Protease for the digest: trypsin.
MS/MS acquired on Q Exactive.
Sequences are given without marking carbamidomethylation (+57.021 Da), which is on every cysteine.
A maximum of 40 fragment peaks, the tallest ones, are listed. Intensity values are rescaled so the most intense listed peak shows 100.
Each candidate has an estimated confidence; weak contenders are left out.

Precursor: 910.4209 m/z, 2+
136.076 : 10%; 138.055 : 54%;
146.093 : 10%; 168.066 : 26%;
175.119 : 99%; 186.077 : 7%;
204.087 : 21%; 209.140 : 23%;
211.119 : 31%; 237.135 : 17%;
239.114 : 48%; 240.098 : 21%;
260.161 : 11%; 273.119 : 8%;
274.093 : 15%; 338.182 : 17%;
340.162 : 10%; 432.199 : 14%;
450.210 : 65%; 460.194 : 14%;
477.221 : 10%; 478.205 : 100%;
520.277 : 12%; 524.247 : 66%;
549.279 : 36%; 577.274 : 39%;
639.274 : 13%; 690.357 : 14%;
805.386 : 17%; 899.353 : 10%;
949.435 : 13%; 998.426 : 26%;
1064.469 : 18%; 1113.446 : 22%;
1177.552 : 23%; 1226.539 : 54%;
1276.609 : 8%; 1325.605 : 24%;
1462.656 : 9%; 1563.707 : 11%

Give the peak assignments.
y1 +R 175.119
y4 +SFD 524.247
y5 +D 639.274
y7 +MQ(deam) 899.353
y8 +V 998.426
y9 +D 1113.446
y10 +L 1226.539
y11 +V 1325.605
y12 +H 1462.656
y13 +T 1563.707
y2-17 273.119
b2-18 239.114
b2-17 240.098
b3-18 340.162
b4-18 477.221
b4-17 478.205
b5-17 577.274
b6-17 690.357
b7-17 805.386
internal HV-28 209.140
internal HV 237.135
internal THV 338.182

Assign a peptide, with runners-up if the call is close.
1. QQTHVLDVMQ(deam)DSFDR, highly likely

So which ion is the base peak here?
m/z 478.205 = b4-17; the first 4 residues (QQTH), charge 1+ after loss of ammonia.

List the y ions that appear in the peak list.
y1, y4, y5, y7, y8, y9, y10, y11, y12 and y13.